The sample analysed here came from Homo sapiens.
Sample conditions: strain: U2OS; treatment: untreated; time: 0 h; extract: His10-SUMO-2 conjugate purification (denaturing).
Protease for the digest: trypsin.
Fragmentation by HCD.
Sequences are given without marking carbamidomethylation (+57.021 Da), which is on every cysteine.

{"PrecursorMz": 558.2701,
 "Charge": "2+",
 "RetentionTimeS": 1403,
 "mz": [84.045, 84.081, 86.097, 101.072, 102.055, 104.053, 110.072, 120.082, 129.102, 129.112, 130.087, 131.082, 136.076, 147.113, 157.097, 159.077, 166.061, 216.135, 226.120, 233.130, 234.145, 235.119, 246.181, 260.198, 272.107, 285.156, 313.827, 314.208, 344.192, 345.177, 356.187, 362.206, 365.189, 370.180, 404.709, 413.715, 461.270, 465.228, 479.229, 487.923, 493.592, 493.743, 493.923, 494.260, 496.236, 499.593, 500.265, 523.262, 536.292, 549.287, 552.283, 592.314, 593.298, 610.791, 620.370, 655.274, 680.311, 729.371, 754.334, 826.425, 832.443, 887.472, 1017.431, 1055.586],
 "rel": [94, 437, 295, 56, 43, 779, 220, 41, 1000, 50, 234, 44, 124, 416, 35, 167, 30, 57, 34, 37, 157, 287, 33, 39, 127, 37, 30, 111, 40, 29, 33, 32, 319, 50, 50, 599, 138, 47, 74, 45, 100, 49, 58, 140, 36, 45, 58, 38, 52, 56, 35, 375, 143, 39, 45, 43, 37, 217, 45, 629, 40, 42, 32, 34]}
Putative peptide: ASMPHMVQSK
Posterior probability: 0.99
Molecular formula: C46H78N14O14S2
Calculated mass: 1114.5263 Da
Mass error: -0.6 ppm
Intensity explained: 77%
Cleavages seen: 8 of 9
From protein: Protein TASOR 2 (TASOR2, Q5VWN6)
Species: Homo sapiens
Precursor neutral mass: 1114.526 Da
Residues whose order the peaks leave open: A1-S2
Interpreted peaks: 147.113 -> y1; 234.145 -> y2; 362.206 -> y3; 461.270 -> y4; 592.314 -> y5; 729.371 -> y6; 365.189 -> y6^2+; 826.425 -> y7; 413.715 -> y7^2+; 479.229 -> y8^2+; 159.077 -> b2; 655.274 -> b6; 754.334 -> b7; 129.102 -> y1-H2O; 130.087 -> y1-NH3; 216.135 -> y2-H2O; 344.192 -> y3-H2O; 345.177 -> y3-NH3; 356.187 -> y6-H2O^2+; 404.709 -> y7-H2O^2+; 272.107 -> b3-H2O; 131.082 -> a2; 235.119 -> int(PH); 465.228 -> int(PHMV); 496.236 -> int(HMVQ); 84.045 -> imm(Q-NH3); 84.081 -> imm(K-NH3); 101.072 -> imm(Q); 104.053 -> imm(M); 110.072 -> imm(H)